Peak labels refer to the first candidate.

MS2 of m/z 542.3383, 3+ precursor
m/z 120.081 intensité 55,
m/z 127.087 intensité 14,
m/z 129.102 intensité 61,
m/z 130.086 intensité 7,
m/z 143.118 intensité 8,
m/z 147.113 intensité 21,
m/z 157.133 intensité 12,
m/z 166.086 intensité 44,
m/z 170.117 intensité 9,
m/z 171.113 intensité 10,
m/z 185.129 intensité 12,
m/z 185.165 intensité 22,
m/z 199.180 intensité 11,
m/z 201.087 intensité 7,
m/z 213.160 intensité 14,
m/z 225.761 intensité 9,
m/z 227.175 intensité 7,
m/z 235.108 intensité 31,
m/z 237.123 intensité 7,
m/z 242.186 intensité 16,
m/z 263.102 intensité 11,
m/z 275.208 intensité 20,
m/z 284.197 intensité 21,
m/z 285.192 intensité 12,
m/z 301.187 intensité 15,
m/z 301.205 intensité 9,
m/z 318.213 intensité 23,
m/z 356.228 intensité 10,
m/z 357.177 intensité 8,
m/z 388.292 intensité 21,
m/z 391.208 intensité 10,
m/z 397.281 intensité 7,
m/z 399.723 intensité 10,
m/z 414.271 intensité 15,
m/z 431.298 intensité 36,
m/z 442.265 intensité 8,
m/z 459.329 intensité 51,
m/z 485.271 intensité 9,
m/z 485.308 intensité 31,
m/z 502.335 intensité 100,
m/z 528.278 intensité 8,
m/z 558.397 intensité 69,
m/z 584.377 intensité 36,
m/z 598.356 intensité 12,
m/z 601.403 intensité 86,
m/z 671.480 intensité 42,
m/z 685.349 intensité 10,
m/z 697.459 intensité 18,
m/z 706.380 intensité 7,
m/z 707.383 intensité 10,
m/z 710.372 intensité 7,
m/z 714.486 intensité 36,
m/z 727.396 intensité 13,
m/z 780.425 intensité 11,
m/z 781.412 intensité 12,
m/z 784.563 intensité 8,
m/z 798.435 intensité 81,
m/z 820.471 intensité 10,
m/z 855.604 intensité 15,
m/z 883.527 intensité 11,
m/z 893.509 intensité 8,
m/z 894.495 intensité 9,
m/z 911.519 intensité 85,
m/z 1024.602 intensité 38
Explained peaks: {"y1 +K": 147.113, "y2 +K[Carbamyl]": 318.213, "y3 +L": 431.298, "y4 +A": 502.335, "y5 +V": 601.403, "y5²⁺": 301.205, "y6 +L": 714.486, "b2 +LK": 242.186, "b4 +EN": 485.271, "b5 +L": 598.356, "b6 +E": 727.396, "b7 +A": 798.435, "b7²⁺": 399.723, "b8 +L": 911.519, "b9 +L": 1024.602, "y1-H2O": 129.102, "y1-NH3": 130.086, "y2-NH3": 301.187, "y3-NH3": 414.271, "y4-NH3": 485.308, "y5-NH3": 584.377, "y6-NH3": 697.459, "b6-NH3": 710.372, "b7-H2O": 780.425, "b7-NH3": 781.412, "b7-NH3²⁺": 391.208, "b8-H2O": 893.509, "b8-NH3": 894.495, "a8": 883.527, "internal VA-CO": 143.118, "internal AL-CO": 157.133, "internal VA": 171.113, "internal AL": 185.129, "internal LV-CO": 185.165, "internal LL-CO": 199.180, "internal EA": 201.087, "internal LV": 213.160, "internal LL": 227.175, "internal LVA": 284.197, "internal LK[Carbamyl]": 285.192, "internal ALK[Carbamyl]": 356.228, "internal ENL": 357.177, "internal ALLV": 397.281}
Sequence: LKENLEALLVALK[Carbamyl]K (0.90)
Molecular formula: C74H133N19O21; Error: +0.4 ppm; Intensity explained: 68%; Backbone bonds with an ion: 11 of 13; Precursor neutral mass: 1623.993 Da; Stretches of unproven order: L1-K2, E3-N4

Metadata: The protease used was trypsin. The mass spectrometer used was Q Exactive HF, with HCD as the fragmentation method.